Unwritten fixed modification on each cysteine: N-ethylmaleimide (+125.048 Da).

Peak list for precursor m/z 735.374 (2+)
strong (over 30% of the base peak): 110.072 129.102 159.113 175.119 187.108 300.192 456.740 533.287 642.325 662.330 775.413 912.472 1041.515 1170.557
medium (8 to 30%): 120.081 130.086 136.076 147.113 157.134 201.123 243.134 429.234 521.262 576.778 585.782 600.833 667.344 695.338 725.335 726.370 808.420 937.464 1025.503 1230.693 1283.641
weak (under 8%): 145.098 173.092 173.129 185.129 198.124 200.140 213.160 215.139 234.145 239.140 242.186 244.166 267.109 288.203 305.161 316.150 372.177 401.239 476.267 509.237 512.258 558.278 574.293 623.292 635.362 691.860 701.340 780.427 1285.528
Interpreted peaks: 110.072 -> immonium H, 159.113 -> a2, 175.119 -> y1, 187.108 -> b2, 213.160 -> internal VL, 215.139 -> internal LE-CO, 243.134 -> internal LE, 267.109 -> internal EH, 288.203 -> y2, 300.192 -> b3, 372.177 -> internal LEE, 401.239 -> a4, 429.234 -> b4, 456.740 -> y8^2, 476.267 -> y4, 509.237 -> internal LEEH, 512.258 -> y9-H2O^2, 521.262 -> y9^2, 533.287 -> y5, 558.278 -> b5, 576.778 -> y10-H2O^2, 585.782 -> y10^2, 642.325 -> y11^2, 662.330 -> y6, 667.344 -> a6, 691.860 -> y12^2, 695.338 -> b6, 726.370 -> parent-H2O^2, 775.413 -> y7, 780.427 -> a7, 808.420 -> b7, 912.472 -> y8, 937.464 -> b8, 1041.515 -> y9, 1170.557 -> y10, 1283.641 -> y11
ID: SVLEEHIEGGMLR 99%
Modified residues: none
Monoisotopic mass: 1468.7344 Da
Intensity explained: 77%
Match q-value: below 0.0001
Protein: RNA cytidine acetyltransferase (l(1)G0020, Q9W3C1)
Protein positions: 879-891
Protein's organism: Drosophila melanogaster
Precursor neutral mass: 1468.733 Da

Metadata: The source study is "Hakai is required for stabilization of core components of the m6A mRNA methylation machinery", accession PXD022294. This sample is of Drosophila melanogaster origin. Conditions of this sample: strain: S2R+; material: cells; genotype: control knockdown (lacZ dsRNA). The proteins had been digested by trypsin. MS/MS on Q Exactive Plus, fragmentation by HCD.